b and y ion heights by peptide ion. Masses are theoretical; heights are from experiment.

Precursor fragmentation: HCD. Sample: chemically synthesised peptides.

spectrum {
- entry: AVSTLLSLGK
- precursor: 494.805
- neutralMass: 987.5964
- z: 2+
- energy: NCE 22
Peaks
171.1128 → 64 (b2)
204.1343 → 4 (y2)
258.1448 → 7 (b3)
317.2183 → 3 (y3)
359.1925 → 1 (b4)
404.2504 → 10 (y4)
409.7527 → 9 (y8++)
459.2870 → 2 (y9++)
472.2766 → 4 (b5)
517.3344 → 16 (y5)
585.3607 → 2 (b6)
630.4185 → 10 (y6)
731.4662 → 10 (y7)
818.4982 → 100 (y8)
}

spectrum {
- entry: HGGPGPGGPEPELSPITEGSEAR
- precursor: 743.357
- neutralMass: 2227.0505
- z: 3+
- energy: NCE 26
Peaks
175.1190 → 2 (y1)
195.0876 → 3 (b2)
246.1561 → 5 (y2)
252.1091 → 2 (b3)
280.6324 → 2 (b7++)
309.1432 → 4 (b8++)
357.6695 → 2 (b9++)
406.1833 → 5 (b5)
422.1908 → 5 (b10++)
462.2307 → 3 (y4)
470.7172 → 5 (b11++)
480.2433 → 63 (y9++)
519.2521 → 20 (y5)
523.7593 → 15 (y10++)
535.2385 → 17 (b12++)
560.2576 → 7 (b7)
591.7805 → 22 (b13++)
617.2791 → 23 (b8)
635.2966 → 23 (b14++)
648.2947 → 14 (y6)
683.8229 → 4 (b15++)
693.3490 → 31 (y13++)
714.3318 → 2 (b9)
740.3650 → 1 (b16++)
749.3424 → 40 (y7)
806.3967 → 2 (y15++)
843.3744 → 67 (b10)
862.4265 → 11 (y8)
863.4182 → 4 (y17++)
911.9445 → 2 (y18++)
959.4792 → 100 (y9)
1046.5112 → 42 (y10)
1069.4697 → 28 (b12)
1159.5953 → 10 (y11)
1182.5538 → 15 (b13)
1269.5858 → 27 (b14)
1288.6379 → 3 (y12)
1385.6907 → 12 (y13)
}

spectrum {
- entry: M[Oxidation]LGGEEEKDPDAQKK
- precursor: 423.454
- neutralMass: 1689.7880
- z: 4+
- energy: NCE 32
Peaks
147.1128 → 15 (y1)
237.6554 → 43 (y4++)
261.1267 → 8 (b2)
275.2078 → 17 (y2)
310.5065 → 1 (y8+++)
318.1482 → 2 (b3)
343.6952 → 100 (y6++)
353.5208 → 2 (y9+++)
375.1697 → 3 (b4)
401.2087 → 6 (y7++)
403.2664 → 9 (y3)
458.5563 → 3 (y12+++)
465.2562 → 8 (y8++)
474.3035 → 33 (y4)
477.5634 → 4 (y13+++)
503.2133 → 3 (b9++)
504.2122 → 2 (b5)
529.7775 → 6 (y9++)
589.3304 → 24 (y5)
594.2988 → 7 (y10++)
658.8201 → 3 (y11++)
686.3832 → 33 (y6)
715.8416 → 11 (y13++)
801.4101 → 9 (y7)
929.5051 → 2 (y8)
}

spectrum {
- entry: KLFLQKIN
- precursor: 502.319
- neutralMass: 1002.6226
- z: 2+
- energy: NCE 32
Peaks
133.0608 → 48 (y1)
242.1863 → 39 (b2)
246.1448 → 23 (y2)
374.2398 → 55 (y3)
436.2918 → 16 (b7++)
615.3824 → 42 (y5)
630.3973 → 100 (b5)
758.4923 → 58 (b6)
762.4509 → 74 (y6)
875.5349 → 23 (y7)
}

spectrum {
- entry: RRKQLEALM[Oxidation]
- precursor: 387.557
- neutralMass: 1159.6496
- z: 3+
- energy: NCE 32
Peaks
157.1084 → 2 (b2++)
166.0532 → 80 (y1)
221.1559 → 2 (b3++)
279.1373 → 2 (y2)
285.1852 → 4 (b4++)
313.2095 → 4 (b2)
341.7272 → 5 (b5++)
406.2485 → 100 (b6++)
441.7670 → 100 (b7++)
498.3091 → 45 (b8++)
811.4897 → 4 (b6)
882.5268 → 6 (b7)
}

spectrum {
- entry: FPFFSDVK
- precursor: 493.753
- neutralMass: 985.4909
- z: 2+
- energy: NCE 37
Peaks
147.1128 → 58 (y1)
245.1284 → 71 (b2)
246.1812 → 100 (y2)
361.2082 → 10 (y3)
392.1969 → 22 (b3)
420.2185 → 22 (y7++)
448.2402 → 29 (y4)
539.2653 → 2 (b4)
595.3086 → 56 (y5)
741.3243 → 4 (b6)
742.3770 → 71 (y6)
839.4298 → 18 (y7)
}

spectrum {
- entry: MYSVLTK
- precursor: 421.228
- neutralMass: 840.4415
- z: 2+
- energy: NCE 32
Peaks
147.1128 → 33 (y1)
248.1605 → 87 (y2)
295.1111 → 11 (b2)
361.2445 → 60 (y3)
382.1431 → 4 (b3)
460.3130 → 15 (y4)
547.3450 → 100 (y5)
710.4083 → 72 (y6)
}

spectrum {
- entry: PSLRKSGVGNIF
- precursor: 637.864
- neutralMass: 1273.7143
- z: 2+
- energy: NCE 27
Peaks
166.0863 → 2 (y1)
185.0921 → 2 (b2)
279.1703 → 6 (y2)
413.2507 → 2 (b8++)
441.7614 → 3 (b9++)
454.2773 → 2 (b4)
498.7829 → 37 (b10++)
555.3250 → 100 (b11++)
582.3722 → 3 (b5)
589.3380 → 3 (y11++)
669.4042 → 2 (b6)
726.4257 → 2 (b7)
821.4516 → 1 (y8)
825.4941 → 7 (b8)
882.5156 → 4 (b9)
996.5585 → 7 (b10)
}

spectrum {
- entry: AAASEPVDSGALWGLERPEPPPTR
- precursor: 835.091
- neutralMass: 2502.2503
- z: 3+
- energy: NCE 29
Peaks
143.0815 → 10 (b2)
175.1190 → 3 (y1)
214.1186 → 8 (b3)
301.1506 → 5 (b4)
430.1932 → 4 (b5)
475.2643 → 1 (y8++)
527.2460 → 2 (b6)
567.3250 → 17 (y5)
624.8384 → 4 (y11++)
717.8781 → 5 (y12++)
774.4201 → 4 (y13++)
793.4203 → 2 (y7)
809.9387 → 2 (y14++)
838.4493 → 7 (y15++)
881.9654 → 19 (y16++)
939.4789 → 18 (y17++)
949.5214 → 1 (y8)
989.0131 → 6 (y18++)
1037.5394 → 100 (y19++)
1102.0608 → 7 (y20++)
1145.5768 → 9 (y21++)
1181.0953 → 4 (y22++)
}

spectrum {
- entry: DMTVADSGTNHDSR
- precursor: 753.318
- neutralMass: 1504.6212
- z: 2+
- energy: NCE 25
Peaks
175.1190 → 4 (y1)
247.0747 → 14 (b2)
262.1510 → 43 (y2)
348.1224 → 42 (b3)
377.1779 → 7 (y3)
437.1941 → 6 (y8++)
447.1908 → 14 (b4)
494.7076 → 7 (y9++)
514.2368 → 6 (y4)
518.2279 → 11 (b5)
530.2261 → 24 (y10++)
579.7603 → 29 (y11++)
628.2798 → 6 (y5)
630.2842 → 43 (y12++)
633.2549 → 5 (b6)
695.8044 → 20 (y13++)
729.3275 → 6 (y6)
786.3489 → 23 (y7)
873.3809 → 41 (y8)
988.4079 → 45 (y9)
1059.4449 → 100 (y10)
1129.4579 → 7 (b11)
1158.5134 → 23 (y11)
1244.4849 → 27 (b12)
1259.5610 → 15 (y12)
}

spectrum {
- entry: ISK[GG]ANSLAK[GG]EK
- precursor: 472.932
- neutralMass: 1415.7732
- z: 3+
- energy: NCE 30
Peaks
147.1128 → 9 (y1)
201.1234 → 8 (b2)
276.1554 → 12 (y2)
295.1689 → 4 (y4++)
351.7109 → 3 (y5++)
358.1903 → 3 (b6++)
514.2984 → 5 (b4)
518.2933 → 36 (y3)
571.3198 → 3 (b9++)
589.3304 → 100 (y4)
608.8359 → 6 (y9++)
628.3413 → 4 (b5)
652.3519 → 12 (y10++)
702.4145 → 17 (y5)
715.3734 → 19 (b6)
789.4465 → 10 (y6)
903.4894 → 4 (y7)
974.5266 → 9 (y8)
}

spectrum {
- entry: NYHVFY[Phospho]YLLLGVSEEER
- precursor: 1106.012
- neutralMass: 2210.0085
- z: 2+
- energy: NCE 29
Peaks
175.1190 → 11 (y1)
304.1616 → 9 (y2)
415.1725 → 92 (b3)
514.2408 → 58 (b4)
649.2787 → 40 (y5)
661.3093 → 12 (b5)
805.3687 → 100 (y7)
918.4527 → 48 (y8)
967.4584 → 70 (y15++)
1031.5367 → 55 (y9)
1144.6208 → 40 (y10)
1180.4863 → 12 (b8)
1293.5704 → 17 (b9)
1307.6842 → 31 (y11)
1550.7139 → 29 (y12)
1697.7822 → 53 (y13)
1796.8506 → 18 (y14)
}

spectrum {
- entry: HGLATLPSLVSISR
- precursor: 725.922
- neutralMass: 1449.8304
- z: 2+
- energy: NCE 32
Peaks
175.1190 → 5 (y1)
195.0876 → 45 (b2)
308.1717 → 23 (b3)
379.2088 → 18 (b4)
429.7558 → 2 (y8++)
480.2565 → 10 (b5)
561.3355 → 3 (y5)
593.3406 → 21 (b6)
761.4516 → 3 (y7)
858.5043 → 100 (y8)
971.5884 → 23 (y9)
989.5778 → 1 (b10)
1072.6361 → 32 (y10)
1143.6732 → 42 (y11)
1256.7573 → 25 (y12)
1313.7787 → 33 (y13)
}

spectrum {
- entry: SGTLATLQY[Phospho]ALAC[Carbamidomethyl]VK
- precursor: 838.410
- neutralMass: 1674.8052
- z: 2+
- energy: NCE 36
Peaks
145.0608 → 5 (b2)
147.1128 → 20 (y1)
246.1084 → 98 (b3)
246.1812 → 23 (y2)
359.1925 → 16 (b4)
406.2119 → 100 (y3)
430.2296 → 8 (b5)
477.2490 → 88 (y4)
590.3331 → 41 (y5)
661.3702 → 46 (y6)
904.3998 → 64 (y7)
1032.4584 → 19 (y8)
1145.5425 → 43 (y9)
1246.5901 → 46 (y10)
1317.6272 → 34 (y11)
}